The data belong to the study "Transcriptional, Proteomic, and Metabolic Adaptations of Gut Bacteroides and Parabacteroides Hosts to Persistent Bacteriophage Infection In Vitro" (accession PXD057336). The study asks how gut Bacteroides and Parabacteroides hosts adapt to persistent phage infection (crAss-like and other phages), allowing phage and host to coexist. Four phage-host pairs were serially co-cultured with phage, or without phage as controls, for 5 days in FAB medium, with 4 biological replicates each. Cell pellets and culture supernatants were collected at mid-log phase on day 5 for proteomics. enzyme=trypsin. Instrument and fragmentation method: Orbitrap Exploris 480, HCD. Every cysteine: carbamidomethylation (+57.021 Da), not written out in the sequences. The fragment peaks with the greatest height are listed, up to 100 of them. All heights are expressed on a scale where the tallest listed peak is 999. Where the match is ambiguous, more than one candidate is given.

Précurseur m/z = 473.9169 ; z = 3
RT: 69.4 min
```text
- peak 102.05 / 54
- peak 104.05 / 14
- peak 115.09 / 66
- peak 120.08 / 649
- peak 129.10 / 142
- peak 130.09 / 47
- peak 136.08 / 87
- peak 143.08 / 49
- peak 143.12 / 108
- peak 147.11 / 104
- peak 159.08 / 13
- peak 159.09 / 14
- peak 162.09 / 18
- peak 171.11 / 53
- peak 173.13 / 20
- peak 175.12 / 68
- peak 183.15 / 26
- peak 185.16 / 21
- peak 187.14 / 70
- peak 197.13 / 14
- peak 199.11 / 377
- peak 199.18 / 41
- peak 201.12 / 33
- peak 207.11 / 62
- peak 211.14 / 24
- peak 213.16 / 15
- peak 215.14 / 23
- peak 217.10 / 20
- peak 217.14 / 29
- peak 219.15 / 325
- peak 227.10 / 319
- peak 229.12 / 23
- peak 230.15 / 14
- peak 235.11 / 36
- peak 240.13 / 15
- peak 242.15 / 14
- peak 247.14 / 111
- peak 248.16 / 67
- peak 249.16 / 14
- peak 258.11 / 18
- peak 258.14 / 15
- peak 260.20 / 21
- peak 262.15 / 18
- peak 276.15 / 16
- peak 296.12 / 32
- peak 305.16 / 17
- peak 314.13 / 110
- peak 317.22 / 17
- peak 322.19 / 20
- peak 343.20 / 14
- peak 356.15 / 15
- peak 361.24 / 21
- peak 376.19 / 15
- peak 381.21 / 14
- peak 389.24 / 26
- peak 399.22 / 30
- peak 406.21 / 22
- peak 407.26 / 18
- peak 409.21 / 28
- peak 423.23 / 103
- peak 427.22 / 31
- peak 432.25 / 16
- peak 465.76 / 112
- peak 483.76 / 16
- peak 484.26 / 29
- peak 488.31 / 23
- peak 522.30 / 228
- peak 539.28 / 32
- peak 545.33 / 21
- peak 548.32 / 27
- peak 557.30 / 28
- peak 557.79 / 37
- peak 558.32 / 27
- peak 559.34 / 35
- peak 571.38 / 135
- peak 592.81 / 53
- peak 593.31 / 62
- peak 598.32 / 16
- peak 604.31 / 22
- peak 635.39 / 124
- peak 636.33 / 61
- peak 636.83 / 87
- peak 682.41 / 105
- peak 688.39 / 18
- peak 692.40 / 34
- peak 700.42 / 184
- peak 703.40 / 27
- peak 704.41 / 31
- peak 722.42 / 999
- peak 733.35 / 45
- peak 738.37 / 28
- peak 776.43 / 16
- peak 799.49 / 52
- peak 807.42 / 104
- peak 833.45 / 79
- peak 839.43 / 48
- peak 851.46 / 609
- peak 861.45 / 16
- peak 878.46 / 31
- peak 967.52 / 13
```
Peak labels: 147.11 (y1 +K), 276.15 (y2 +E), 389.24 (y3 +L), 488.31 (y4 +V), 559.34 (y5 +A), 539.28 (y9(2+)), 171.11 (b2 +GL), 242.15 (b3 +A), 343.20 (b4 +T), 129.10 (y1-18), 130.09 (y1-17), 258.14 (y2-18), 143.12 (a2), 356.15 (PEE internal), 102.05 (E immonium), 136.08 (Y immonium)
Sequences that fit: {"GLATPEEYAVLEK": "99%"}
Mods: none | Molecular formula: C64H102N14O22 | Theoretical neutral mass: 1418.7293 Da | Error: -0.3 ppm | Explained intensity: 11% | Backbone bonds with an ion: 8 of 12 | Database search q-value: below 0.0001 | Protein's organism: Bacteroides intestinalis | Order not shown by the fragments: G1-L2, P5-Y8
Probably co-isolated: FVEPLITK (2+), giving 247.14 (b2), 248.16 (y2), 361.24 (y3), 376.19 (b3), 571.38 (y5), 700.42 (y6), 799.49 (y7)